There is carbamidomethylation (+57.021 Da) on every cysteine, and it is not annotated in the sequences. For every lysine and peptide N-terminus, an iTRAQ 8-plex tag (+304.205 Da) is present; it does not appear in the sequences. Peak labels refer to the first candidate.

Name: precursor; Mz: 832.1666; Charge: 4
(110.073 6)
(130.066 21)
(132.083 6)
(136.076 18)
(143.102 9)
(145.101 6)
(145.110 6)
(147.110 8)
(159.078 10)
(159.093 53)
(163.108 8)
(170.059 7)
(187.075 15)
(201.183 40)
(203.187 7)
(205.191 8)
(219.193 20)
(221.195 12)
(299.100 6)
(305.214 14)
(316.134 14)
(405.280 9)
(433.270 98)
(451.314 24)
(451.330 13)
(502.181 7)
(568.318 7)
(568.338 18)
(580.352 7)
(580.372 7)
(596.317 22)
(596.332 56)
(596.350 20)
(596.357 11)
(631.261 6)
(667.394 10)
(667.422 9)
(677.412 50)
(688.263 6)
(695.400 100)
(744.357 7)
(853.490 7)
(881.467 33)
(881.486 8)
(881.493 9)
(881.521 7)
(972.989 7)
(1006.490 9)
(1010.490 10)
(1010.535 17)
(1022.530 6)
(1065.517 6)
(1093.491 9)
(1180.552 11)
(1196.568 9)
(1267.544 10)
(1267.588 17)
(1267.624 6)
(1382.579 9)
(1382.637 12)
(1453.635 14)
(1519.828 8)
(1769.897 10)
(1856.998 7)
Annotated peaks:
695.40	b3
433.27	b1
596.33	b2
159.09	immonium W
677.41	y3
451.31	y1
136.08	immonium Y
568.34	a2
1010.54	b5
1267.59	b19(2+)
305.21	tag ion
1382.64	b9
1769.90	y12
1196.57	b7
405.28	a1
1519.83	y10
881.49	b4
853.49	a4
580.35	y2
1022.53	y6
1065.52	y16(2+)
1267.62	b8
Top candidate: QYVWEADADSSSYVIREETDPEK - 99%
Error: +3.8 ppm | Bonds covered: 15 of 22 | Order not shown by the fragments: A6-D7, S12-Y13, V14-E17, E18-T19

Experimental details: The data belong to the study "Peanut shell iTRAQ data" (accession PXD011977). Derived from Arachis hypogaea. Sample conditions: run type: fraction series; material: shell; extract: high-pH reversed-phase peptide fraction; itraq channels: mixed treatment conditions. Protease for the digest: trypsin. Acquisition instrument: TripleTOF 5600.